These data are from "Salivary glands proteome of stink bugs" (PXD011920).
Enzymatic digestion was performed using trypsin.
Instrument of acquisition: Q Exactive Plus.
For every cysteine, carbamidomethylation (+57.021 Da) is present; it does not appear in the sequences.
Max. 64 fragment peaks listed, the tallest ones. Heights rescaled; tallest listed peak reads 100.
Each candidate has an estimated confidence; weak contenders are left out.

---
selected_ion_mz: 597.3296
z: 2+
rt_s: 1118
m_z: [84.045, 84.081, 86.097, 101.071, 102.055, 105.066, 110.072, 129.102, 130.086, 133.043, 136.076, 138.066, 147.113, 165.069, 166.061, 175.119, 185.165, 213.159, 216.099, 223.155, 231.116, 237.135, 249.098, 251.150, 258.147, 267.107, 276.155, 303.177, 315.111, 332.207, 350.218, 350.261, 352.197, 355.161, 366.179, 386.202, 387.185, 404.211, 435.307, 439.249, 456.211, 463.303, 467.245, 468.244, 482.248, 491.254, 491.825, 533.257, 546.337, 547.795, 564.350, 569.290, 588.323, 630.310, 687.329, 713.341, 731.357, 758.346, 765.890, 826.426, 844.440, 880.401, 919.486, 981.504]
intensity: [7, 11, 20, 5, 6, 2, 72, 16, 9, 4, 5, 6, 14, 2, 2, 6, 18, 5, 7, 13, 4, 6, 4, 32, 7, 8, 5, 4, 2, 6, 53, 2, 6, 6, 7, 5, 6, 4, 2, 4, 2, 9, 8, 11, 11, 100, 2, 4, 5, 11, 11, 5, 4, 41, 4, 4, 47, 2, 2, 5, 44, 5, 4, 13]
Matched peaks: y1 (147.11); y2 (276.16); y3 (404.21); y4 (533.26); y5 (630.31); y6 (731.36); y6²⁺ (366.18); y7 (844.44); y8 (981.50); y8²⁺ (491.25); y9²⁺ (547.80); b2 (213.16); b3 (350.22); b4 (463.30); b5 (564.35); y1-H2O (129.10); y1-NH3 (130.09); y2-H2O (258.15); y3-H2O (386.20); y3-NH3 (387.19); y6-H2O (713.34); y7-H2O (826.43); y8-H2O²⁺ (482.25); b3-H2O (332.21); b5-H2O (546.34); a2 (185.17); a4 (435.31); precursor-H2O²⁺ (588.32); internal LH-CO (223.16); internal LH (251.15); internal HLT (352.20); internal PEQ (355.16); internal TPEQ (456.21); imm(E-H2O) (84.05); imm(K-NH3) (84.08); imm(L/I) (86.10); imm(Q) (101.07); imm(E) (102.06); imm(H) (110.07)
Rank 1: VLHLTPEQEK
Match probability: 0.99
Calculated monoisotopic mass: 1192.6452 Da
Precursor mass error: -0.5 ppm
Explained intensity: 85%
Bond coverage: 9 of 9
Measured neutral mass: 1192.645 Da